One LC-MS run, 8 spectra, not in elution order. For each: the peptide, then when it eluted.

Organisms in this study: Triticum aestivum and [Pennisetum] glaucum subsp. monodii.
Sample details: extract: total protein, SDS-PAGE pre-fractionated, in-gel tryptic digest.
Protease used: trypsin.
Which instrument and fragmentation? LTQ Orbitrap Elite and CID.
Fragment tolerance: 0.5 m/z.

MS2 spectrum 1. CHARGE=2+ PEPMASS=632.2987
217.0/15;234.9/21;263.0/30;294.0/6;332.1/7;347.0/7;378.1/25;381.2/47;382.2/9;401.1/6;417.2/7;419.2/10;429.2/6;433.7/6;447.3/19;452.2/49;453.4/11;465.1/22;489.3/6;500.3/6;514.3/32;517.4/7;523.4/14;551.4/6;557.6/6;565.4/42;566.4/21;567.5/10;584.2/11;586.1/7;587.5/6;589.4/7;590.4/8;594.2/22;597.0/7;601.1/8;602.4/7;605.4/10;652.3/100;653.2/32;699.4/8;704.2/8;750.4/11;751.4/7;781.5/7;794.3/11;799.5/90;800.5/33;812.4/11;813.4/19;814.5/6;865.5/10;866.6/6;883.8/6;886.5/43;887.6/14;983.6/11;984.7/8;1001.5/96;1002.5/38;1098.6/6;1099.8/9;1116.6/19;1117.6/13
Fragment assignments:
381.2,y3 +SFK
452.2,y4 +A
565.4,y5 +L
652.3,y6 +S
799.5,y7 +F
886.5,y8 +S
1001.5,y9 +D
1116.6,y10 +D
263.0,b2 +FD
378.1,b3 +D
465.1,b4 +S
699.4,b6 +FS
812.4,b7 +L
781.5,y7-H2O
1098.6,y10-H2O
447.3,b4-H2O
594.2,b5-H2O
794.3,b7-H2O
584.2,a5
382.2,y3 iso1
653.2,y6 iso1
800.5,y7 iso1
887.6,y8 iso1
1002.5,y9 iso1
1117.6,y10 iso1
First choice: FDDSFSLASFK [confident, 99%]
tR = 90.8 min

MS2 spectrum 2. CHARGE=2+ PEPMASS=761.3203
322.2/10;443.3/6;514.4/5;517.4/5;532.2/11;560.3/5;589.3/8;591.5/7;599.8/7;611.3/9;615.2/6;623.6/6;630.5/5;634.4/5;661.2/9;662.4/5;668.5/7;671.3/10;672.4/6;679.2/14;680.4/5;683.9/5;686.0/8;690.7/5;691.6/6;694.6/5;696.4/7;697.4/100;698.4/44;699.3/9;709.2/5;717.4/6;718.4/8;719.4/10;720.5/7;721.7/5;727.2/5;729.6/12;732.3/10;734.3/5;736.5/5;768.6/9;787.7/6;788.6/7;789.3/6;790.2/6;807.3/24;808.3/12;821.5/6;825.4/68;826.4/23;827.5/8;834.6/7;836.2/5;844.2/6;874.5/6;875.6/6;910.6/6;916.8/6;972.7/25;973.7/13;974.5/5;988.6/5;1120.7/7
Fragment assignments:
322.2,y2 +FR
768.6,y6
972.7,y8 +FG
611.3,y10++ +TM[+15.9949]
532.2,b5-H2O
679.2,b6-H2O
736.5,b7-H2O
807.3,b8-H2O
697.4,y5 or b6
825.4,y7 or b8
808.3,b8-H2O iso1
973.7,y8 iso1
First choice: DGETM[+15.9949]FGAPYDFR [confident, 99%]
tR = 85.2 min

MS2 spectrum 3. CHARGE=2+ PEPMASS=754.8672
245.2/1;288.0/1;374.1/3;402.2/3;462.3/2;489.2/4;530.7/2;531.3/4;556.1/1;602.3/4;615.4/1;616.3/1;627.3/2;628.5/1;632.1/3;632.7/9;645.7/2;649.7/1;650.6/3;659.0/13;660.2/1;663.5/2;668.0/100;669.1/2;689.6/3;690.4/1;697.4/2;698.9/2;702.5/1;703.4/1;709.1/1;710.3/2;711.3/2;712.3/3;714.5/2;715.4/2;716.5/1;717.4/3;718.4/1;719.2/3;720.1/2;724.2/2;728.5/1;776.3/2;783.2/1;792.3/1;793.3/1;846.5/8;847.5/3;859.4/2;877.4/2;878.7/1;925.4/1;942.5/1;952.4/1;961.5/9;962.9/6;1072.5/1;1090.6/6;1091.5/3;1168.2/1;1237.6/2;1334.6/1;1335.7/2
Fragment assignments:
402.2,y3 +NLR
531.3,y4 +E
846.5,y7 +LTT
961.5,y8 +D
1090.6,y9 +E
668.0,y11++ +PF
877.4,b8
659.0,y11-H2O++
847.5,y7 iso1
1091.5,y9 iso1
First choice: SSPFEDLTTENLR [confident, 99%]
tR = 83.3 min

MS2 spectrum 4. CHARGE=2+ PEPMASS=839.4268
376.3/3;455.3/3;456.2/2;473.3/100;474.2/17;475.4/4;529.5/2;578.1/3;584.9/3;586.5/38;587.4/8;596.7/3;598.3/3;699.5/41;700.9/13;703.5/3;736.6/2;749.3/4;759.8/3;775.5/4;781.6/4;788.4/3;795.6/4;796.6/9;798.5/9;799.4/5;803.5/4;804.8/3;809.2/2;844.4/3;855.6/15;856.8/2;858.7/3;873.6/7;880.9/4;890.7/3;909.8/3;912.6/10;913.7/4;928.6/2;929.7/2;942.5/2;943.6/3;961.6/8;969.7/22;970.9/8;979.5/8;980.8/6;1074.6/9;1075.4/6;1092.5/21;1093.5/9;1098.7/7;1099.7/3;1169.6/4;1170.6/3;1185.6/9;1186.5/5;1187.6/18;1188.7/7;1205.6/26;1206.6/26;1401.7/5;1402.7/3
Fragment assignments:
376.3,y4
473.3,y5 +P
586.5,y6 +L
699.5,y7 +L
798.5,y8 +V
855.6,y9 +G
912.6,y10 +G
969.7,y11 +G
1098.7,y12 +E
1185.6,y13 +S
1401.7,y15 +SE
979.5,b10
1092.5,b11 +L
1205.6,b12 +L
455.3,y5-H2O
781.6,y8-NH3
961.6,b10-H2O
1074.6,b11-H2O
1187.6,b12-H2O
474.2,y5 iso1
587.4,y6 iso1
799.4,y8 iso1
913.7,y10 iso1
1075.4,b11-H2O iso1
1093.5,b11 iso1
1099.7,y12 iso1
1186.5,y13 iso1
1188.7,b12-H2O iso1
1402.7,y15 iso1
First choice: YLSESEGGGVLLPSGGR [confident, 99%]
tR = 75.3 min

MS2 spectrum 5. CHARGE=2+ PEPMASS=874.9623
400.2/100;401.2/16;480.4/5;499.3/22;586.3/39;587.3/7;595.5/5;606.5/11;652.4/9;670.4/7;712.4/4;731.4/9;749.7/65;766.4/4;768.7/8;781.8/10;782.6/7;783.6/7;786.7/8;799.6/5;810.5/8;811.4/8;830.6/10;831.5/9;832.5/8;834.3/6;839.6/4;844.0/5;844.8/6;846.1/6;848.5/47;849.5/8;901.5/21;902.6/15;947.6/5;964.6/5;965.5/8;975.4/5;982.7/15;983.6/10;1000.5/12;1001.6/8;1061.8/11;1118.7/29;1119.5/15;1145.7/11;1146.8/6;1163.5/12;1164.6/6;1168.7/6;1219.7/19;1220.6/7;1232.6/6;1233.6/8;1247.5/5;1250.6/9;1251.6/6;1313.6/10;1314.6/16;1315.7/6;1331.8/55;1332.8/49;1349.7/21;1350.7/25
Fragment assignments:
400.2,y4
499.3,y5 +V
586.3,y6 +S
848.5,y8 +VY
947.6,y9 +V
1061.8,y10 +N
1118.7,y11 +G
1219.7,y12 +T
1332.8,y13 +L
901.5,b9
1000.5,b10 +V
1163.5,b11 +Y
1250.6,b12 +S
1349.7,b13 +V
731.4,y7-H2O
670.4,b7-H2O
982.7,b10-H2O
1232.6,b12-H2O
1233.6,b12-NH3
1331.8,b13-H2O
401.2,y4 iso1
587.3,y6 iso1
849.5,y8 iso1
902.6,b9 iso1
983.6,b10-H2O iso1
1001.6,b10 iso1
1119.5,y11 iso1
1164.6,b11 iso1
1220.6,y12 iso1
1251.6,b12 iso1
First choice: DSITLTGNVVYSVPAGR [confident, 99%]
tR = 85.8 min

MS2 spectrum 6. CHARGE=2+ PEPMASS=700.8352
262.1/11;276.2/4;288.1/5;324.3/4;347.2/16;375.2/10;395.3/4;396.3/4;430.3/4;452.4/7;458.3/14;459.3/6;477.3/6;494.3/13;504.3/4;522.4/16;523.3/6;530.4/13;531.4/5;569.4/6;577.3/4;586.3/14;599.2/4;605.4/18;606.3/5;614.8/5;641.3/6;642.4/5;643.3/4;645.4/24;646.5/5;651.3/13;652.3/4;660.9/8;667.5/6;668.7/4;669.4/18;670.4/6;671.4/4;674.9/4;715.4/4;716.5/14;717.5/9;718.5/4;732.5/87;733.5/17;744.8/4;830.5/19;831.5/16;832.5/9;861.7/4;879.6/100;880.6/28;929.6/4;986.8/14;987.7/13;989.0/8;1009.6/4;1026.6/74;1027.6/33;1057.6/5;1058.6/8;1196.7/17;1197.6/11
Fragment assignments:
288.1,y2 +LR
530.4,y4 +NQ
645.4,y5 +D
732.5,y6 +S
879.6,y7 +F
1026.6,y8 +F
1196.7,y10 +GL
262.1,b3 +GM[+15.9949]G
375.2,b4 +L
522.4,b5 +F
669.4,b6 +F
715.4,y6-NH3
861.7,y7-H2O
1009.6,y8-NH3
504.3,b5-H2O
651.3,b6-H2O
347.2,a4
494.3,a5
523.3,b5 iso1
531.4,y4 iso1
646.5,y5 iso1
652.3,b6-H2O iso1
670.4,b6 iso1
733.5,y6 iso1
880.6,y7 iso1
1027.6,y8 iso1
1197.6,y10 iso1
First choice: GM[+15.9949]GLFFSDNQLR [confident, 99%]
tR = 81.8 min

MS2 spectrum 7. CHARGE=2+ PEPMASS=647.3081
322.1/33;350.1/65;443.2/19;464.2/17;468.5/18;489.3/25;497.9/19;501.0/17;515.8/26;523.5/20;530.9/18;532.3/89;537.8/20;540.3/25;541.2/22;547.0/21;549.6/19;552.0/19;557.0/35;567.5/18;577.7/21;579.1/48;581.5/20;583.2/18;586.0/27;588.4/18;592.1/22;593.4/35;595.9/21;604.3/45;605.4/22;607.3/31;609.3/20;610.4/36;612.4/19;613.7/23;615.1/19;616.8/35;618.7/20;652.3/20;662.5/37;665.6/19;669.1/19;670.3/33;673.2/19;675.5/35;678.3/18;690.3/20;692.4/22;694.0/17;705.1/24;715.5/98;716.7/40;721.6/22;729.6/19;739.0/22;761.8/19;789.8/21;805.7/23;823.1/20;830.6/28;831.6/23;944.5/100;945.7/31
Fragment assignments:
489.3,y4
715.5,y6 +PE
830.6,y7 +D
944.5,y8 +N
350.1,b2 +YW
464.2,b3 +N
579.1,b4 +D
322.1,a2
945.7,y8 iso1
First choice: YWNDPETLQK [probable, 90%]
tR = 67.6 min

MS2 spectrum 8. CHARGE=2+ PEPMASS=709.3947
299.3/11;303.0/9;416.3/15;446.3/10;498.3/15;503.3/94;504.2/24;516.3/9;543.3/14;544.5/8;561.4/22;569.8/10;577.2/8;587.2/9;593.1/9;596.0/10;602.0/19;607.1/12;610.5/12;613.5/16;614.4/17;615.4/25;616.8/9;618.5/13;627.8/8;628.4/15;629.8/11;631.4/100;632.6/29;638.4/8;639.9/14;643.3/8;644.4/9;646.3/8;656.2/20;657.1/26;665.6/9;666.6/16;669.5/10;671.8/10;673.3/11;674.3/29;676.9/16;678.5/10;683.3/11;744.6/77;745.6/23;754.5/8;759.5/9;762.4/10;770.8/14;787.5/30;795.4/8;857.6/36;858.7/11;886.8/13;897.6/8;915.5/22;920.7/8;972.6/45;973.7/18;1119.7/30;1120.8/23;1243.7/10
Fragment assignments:
416.3,y3 +LQR
503.3,y4 +S
631.4,y5 +Q
744.6,y6 +L
857.6,y7 +L
972.6,y8 +D
1119.7,y9 +F
299.3,b3 +LGQ
446.3,b4 +F
561.4,b5 +D
674.3,b6 +L
787.5,b7 +L
915.5,b8 +Q
1243.7,b11 +SLQ
614.4,y5-NH3
543.3,b5-H2O
897.6,b8-H2O
504.2,y4 iso1
745.6,y6 iso1
858.7,y7 iso1
973.7,y8 iso1
1120.8,y9 iso1
First choice: LGQFDLLQSLQR [confident, 99%]
tR = 94.4 min